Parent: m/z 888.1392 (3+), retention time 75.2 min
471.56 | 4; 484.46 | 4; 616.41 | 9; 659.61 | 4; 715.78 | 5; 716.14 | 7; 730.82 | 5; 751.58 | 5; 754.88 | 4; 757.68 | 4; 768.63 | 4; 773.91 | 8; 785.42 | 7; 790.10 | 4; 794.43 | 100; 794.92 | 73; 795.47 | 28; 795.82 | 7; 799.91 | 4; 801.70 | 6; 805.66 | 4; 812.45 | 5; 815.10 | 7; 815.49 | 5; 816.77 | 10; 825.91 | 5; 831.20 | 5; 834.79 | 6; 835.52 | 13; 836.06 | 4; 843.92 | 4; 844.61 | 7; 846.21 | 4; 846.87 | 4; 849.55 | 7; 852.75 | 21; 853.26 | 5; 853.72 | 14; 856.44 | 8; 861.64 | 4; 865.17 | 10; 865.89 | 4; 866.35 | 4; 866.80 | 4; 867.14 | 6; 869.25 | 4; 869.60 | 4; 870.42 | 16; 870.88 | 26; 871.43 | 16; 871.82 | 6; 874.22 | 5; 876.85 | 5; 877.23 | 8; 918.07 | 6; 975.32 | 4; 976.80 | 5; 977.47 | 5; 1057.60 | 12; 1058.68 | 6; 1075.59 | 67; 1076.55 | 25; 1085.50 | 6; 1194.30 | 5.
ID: LDDGTTLFLVPPSDFLTDVLQVTR
Chance of being right: 60%
Could also be: something unlisted - 40%
Peak identities:
| m/z | ion |
|---|---|
| 794.43 | y14^2+ |
| 1075.59 | b10 |
| 1076.55 | b10 M+1 |
| 1057.60 | b10-H2O |
| 616.41 | y5 |
| 1058.68 | b10-H2O M+1 |
| 812.45 | y7-H2O |

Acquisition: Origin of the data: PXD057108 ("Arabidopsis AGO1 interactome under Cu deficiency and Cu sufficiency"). The sample derives from Arabidopsis thaliana. Sample conditions: strain: Col-0; material: seedlings; time: 12 days growth; extract: Strep-Tactin affinity purification of TST-AGO1 complexes. Proteolysis was carried out with trypsin. Note that the data were acquired on Orbitrap Fusion with CID fragmentation. The fragment scans are low resolution (about ±0.5 m/z).